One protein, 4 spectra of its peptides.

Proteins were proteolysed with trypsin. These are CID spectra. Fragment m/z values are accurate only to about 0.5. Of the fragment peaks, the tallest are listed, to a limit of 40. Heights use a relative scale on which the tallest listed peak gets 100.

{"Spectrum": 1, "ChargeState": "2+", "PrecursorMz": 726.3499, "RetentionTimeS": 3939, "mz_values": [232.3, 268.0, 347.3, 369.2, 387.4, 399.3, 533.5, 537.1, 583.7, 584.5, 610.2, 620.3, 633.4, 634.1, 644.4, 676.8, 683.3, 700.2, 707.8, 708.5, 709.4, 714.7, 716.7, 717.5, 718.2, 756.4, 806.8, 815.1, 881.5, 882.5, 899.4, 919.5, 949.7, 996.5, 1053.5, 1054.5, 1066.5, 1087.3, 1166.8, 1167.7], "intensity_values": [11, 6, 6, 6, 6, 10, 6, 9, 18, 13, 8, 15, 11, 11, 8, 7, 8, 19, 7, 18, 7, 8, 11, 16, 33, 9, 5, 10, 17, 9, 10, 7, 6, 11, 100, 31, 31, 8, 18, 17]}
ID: VSVIGDFNSWDGR
Match confidence: 0.99
Close rivals: nothing close
Matched peaks:
mz,ion
232.3,y2+
347.3,y3+
533.5,y4+
620.3,y5+
881.5,y7+
996.5,y8+
1053.5,y9+
583.7,y10++
633.4,y11++
676.8,y12++
399.3,b4+
919.5,b9+
717.5,parent-H2O++
882.5,y7+ M+1
1054.5,y9+ M+1

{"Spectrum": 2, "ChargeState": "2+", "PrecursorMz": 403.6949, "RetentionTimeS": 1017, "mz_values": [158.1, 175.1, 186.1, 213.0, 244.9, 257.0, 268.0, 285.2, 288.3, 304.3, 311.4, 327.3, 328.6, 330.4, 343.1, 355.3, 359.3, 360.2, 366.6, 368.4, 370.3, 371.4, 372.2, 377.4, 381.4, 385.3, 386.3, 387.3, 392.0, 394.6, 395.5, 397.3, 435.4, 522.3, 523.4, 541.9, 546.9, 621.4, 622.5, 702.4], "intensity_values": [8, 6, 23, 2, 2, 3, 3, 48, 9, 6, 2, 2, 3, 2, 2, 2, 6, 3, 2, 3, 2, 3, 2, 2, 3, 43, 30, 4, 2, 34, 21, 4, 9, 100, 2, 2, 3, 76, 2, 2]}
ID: NAVSMER
Match confidence: 0.98
Close rivals: nothing close
Matched peaks:
mz,ion
175.1,y1+
304.3,y2+
435.4,y3+
522.3,y4+
621.4,y5+
186.1,b2+
285.2,b3+
394.6,parent-H2O++
523.4,y4+ M+1
622.5,y5+ M+1

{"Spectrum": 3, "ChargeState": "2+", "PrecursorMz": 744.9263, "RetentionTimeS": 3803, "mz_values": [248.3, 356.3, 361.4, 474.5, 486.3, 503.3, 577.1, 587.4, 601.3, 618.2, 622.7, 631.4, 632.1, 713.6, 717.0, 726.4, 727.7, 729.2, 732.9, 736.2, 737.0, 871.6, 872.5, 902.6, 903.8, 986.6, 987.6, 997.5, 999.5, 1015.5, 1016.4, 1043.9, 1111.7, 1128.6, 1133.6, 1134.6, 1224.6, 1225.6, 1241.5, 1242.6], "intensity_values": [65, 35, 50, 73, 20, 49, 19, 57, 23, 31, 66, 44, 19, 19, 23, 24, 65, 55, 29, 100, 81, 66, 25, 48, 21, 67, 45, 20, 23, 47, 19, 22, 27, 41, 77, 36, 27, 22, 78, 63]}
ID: INQFDQGVLLITK
Match confidence: 0.99
Close rivals: nothing close
Matched peaks:
mz,ion
248.3,y2+
361.4,y3+
474.5,y4+
587.4,y5+
871.6,y8+
986.6,y9+
1133.6,y10+
631.4,y11++
356.3,b3+
503.3,b4+
618.2,b5+
902.6,b8+
1015.5,b9+
1128.6,b10+
726.4,y7-NH3+
486.3,b4-NH3+
601.3,b5-NH3+
997.5,b9-H2O+
1111.7,b10-NH3+
1224.6,b11-NH3+
736.2,parent-H2O++
872.5,y8+ M+1
903.8,b8+ M+1
987.6,y9+ M+1
1016.4,b9+ M+1
1134.6,y10+ M+1
1225.6,b11-NH3+ M+1

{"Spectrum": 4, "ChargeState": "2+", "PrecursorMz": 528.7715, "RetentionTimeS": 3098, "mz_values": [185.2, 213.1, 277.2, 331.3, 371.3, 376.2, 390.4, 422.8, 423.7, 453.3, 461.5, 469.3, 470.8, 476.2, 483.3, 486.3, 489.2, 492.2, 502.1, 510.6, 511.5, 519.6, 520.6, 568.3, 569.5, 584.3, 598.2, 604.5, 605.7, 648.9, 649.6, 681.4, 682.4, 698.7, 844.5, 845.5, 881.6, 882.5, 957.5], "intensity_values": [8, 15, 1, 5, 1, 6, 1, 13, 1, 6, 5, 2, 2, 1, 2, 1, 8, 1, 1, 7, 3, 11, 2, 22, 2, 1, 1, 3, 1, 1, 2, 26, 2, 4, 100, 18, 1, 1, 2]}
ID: VLYLDYDR
Match confidence: 0.99
Close rivals: nothing close
Matched peaks:
mz,ion
453.3,y3+
568.3,y4+
681.4,y5+
844.5,y6+
422.8,y6++
957.5,y7+
213.1,b2+
376.2,b3+
489.2,b4+
604.5,b5+
185.2,a2+
519.6,parent-H2O++
569.5,y4+ M+1
682.4,y5+ M+1
845.5,y6+ M+1

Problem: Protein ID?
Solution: 1,4-alpha-glucan branching enzyme (SAMN02745229_00033, A0A1M5PM82, Butyrivibrio fibrisolvens).

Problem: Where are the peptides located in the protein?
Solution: VSVIGDFNSWDGR (152-164), VLYLDYDR (415-422), INQFDQGVLLITK (451-463), NAVSMER (575-581).

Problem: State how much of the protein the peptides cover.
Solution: Of 855 residues, they cover 41 (5%).